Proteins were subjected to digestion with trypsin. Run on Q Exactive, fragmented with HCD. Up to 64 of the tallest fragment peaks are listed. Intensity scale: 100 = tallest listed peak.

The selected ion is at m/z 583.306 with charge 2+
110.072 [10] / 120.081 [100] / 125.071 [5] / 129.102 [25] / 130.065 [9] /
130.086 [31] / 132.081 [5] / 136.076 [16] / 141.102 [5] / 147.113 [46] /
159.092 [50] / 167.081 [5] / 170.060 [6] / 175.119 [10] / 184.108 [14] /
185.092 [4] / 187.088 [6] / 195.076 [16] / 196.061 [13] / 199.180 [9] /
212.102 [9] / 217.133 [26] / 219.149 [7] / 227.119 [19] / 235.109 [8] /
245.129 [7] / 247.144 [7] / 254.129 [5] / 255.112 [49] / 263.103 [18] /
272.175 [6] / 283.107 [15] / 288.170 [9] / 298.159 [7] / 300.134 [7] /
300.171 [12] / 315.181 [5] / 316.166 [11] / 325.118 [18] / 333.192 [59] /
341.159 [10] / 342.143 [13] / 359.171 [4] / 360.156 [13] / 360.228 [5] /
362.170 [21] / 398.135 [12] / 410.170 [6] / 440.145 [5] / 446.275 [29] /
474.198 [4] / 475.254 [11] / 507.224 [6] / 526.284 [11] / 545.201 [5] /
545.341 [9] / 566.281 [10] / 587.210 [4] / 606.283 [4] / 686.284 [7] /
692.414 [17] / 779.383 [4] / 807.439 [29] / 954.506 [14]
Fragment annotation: 120.081 [imm F]; 333.192 [y2]; 159.092 [imm W]; 147.113 [y1]; 130.086 [y1-17]; 807.439 [y6]; 446.275 [y3]; 217.133 [PF-28 internal]; 129.102 [y1-18]; 362.170 [DFV internal]; 263.103 [FD internal]; 692.414 [y5]; 195.076 [b2-17]; 954.506 [y7]; 184.108 [a2]; 360.156 [PFD internal]; 342.143 [b3-17]; 300.171 [LW internal]; 475.254 [DFVL internal]; 316.166 [y2-17]; 526.284 [y8^2+]; 341.159 [b3-18]; 545.341 [y4]; 212.102 [b2]; 235.109 [FD-28 internal]; 245.129 [PF internal]; 219.149 [FV-28 internal]; 247.144 [FV internal]; 507.224 [PFDF internal]; 410.170 [FDF internal]; 272.175 [LW-28 internal]; 315.181 [y2-18]; 360.228 [FVL internal]; 474.198 [b4]; 359.171 [b3]
Sequence: NPFDFVLWK (99%)
PTMs: none | Monoisotopic mass: 1164.5968 Da | Explained intensity: 70% | Neutral mass: 1164.597 Da